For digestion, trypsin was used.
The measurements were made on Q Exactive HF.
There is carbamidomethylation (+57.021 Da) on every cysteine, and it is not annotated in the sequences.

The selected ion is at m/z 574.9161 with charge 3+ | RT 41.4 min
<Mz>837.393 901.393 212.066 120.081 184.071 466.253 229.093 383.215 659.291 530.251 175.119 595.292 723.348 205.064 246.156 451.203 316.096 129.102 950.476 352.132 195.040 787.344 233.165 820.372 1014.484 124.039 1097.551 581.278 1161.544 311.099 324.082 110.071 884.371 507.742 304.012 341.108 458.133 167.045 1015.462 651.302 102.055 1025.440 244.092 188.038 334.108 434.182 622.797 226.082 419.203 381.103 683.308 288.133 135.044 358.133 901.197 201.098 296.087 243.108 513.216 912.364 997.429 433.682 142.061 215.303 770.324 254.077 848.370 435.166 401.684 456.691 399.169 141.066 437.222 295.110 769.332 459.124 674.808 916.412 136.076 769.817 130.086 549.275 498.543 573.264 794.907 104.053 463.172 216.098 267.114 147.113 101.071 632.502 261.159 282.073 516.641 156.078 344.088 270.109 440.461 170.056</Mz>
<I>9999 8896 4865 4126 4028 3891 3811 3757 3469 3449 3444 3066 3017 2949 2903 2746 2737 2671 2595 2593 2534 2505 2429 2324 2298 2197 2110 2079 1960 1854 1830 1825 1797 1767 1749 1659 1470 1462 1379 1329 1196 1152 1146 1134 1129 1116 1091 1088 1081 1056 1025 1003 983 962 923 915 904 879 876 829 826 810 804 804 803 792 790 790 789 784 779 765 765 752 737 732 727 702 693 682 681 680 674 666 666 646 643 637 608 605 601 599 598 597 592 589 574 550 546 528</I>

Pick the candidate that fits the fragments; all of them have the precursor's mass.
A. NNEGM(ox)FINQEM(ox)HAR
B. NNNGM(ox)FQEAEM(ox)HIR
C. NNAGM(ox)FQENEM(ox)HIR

A
Matches (b and y ions) = 15 for A, 2 for B and 2 for C.

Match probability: 99%
Fragment ions: immonium Q at 101.071; immonium E at 102.055; immonium M at 104.053; immonium H at 110.071; immonium F at 120.081; y1 at 175.119; a2 at 201.098; b2-NH3 at 212.066; b2 at 229.093; y2 at 246.156; int EGM(ox)-H2O at 316.096; int EGM(ox) at 334.108; b3-NH3 at 341.108; int GM(ox)F at 352.132; b3 at 358.133; y3 at 383.215; y7-CH4SO^2+ at 419.203; y7^2+ at 451.203; y4-CH4SO at 466.253; y8^2+ at 507.742; y4-NH3 at 513.216; y4 at 530.251; y9-CH4SO^2+ at 549.275; y9^2+ at 581.278; y5-CH4SO at 595.292; y11-CH4SO^2+ at 651.302; y5 at 659.291; y11^2+ at 683.308; y6-CH4SO at 723.348; y6-H2O at 769.332; y6-NH3 at 770.324; y6 at 787.344; y7-CH4SO at 837.393; y7-NH3 at 884.371; y7 at 901.393; y8-CH4SO at 950.476; y8 at 1014.484; y9-CH4SO at 1097.551; y9 at 1161.544